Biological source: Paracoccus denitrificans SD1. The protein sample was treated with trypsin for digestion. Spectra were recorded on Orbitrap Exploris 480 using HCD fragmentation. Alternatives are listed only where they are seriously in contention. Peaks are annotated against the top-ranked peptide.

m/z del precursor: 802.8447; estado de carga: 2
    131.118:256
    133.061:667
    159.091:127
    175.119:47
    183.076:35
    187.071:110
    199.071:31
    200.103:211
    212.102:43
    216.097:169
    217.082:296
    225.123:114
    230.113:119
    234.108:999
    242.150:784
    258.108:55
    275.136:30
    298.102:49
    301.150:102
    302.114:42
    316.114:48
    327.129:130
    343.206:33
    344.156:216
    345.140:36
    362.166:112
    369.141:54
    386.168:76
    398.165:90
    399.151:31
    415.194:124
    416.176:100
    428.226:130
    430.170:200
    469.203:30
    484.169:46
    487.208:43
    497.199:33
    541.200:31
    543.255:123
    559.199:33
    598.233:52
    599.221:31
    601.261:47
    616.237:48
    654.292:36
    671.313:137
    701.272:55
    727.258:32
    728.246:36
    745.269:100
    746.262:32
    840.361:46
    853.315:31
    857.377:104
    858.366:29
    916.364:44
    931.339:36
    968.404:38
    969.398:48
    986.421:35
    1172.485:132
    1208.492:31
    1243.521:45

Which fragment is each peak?
y2	234.108
b2	242.150
y1	133.061
y2-NH3	217.082
y3-H2O	344.156
int(AQ)	200.103
int(QWD)	430.170
y2-H2O	216.097
b5	671.313
b10	1172.485
b3	428.226
W immonium	159.091
y4-H2O	415.194
b4	543.255
int(QT)	230.113
b2-NH3	225.123
y3	362.166
int(GE)	187.071
b7	857.377
int(AQT)	301.150
y4-NH3	416.176
int(GEAQ)	386.168
int(GEA)	258.108
int(GEE-H2O)	298.102
int(GEE)	316.114
b8-NH3	969.398
y6-H2O	601.261
b11	1243.521
y9-H2O	916.364
int(QT-H2O)	212.102
int(WD)	302.114
b8-H2O	968.404
b5-NH3	654.292
y3-NH3	345.140
b8	986.421

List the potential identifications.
{"LQWDQGEEGEAQTN": "99%"}